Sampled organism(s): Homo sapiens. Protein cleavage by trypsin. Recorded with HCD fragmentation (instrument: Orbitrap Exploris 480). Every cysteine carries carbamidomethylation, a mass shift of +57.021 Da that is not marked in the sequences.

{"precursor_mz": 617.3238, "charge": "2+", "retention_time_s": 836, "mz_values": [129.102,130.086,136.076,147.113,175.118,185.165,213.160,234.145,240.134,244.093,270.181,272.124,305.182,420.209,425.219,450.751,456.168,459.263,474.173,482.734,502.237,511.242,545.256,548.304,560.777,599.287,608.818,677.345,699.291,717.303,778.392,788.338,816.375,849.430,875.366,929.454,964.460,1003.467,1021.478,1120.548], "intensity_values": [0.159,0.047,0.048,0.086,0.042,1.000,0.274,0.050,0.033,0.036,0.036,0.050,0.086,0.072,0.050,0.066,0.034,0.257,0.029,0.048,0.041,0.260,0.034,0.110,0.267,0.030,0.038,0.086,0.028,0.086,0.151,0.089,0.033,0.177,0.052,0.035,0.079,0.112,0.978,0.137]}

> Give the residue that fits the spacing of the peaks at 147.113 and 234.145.
Subtraction gives 87.032, which matches the residue mass of serine (S) (87.032).

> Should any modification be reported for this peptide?
None.

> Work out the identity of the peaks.
y1-H2O	129.10
y1-NH3	130.09
y1	147.11
a2	185.17
b2	213.16
y2	234.15
GDA internal	244.09
b3	270.18
VGD internal	272.12
y3	305.18
y4	420.21
y8++	425.22
y9++	482.73
y10-H2O++	502.24
y10++	511.24
y5	548.30
y11++	560.78
y6	677.35
y7	778.39
y8	849.43
b9	929.45
y9	964.46
y10-H2O	1003.47
y10	1021.48
y11	1120.55

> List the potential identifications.
* IVGDATEKDASK, probability 0.90

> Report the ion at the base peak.
That peak, m/z 185.165, is a2: the first 2 residues (IV), charge 1+, minus CO.

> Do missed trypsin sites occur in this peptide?
Missed after K8; count 1.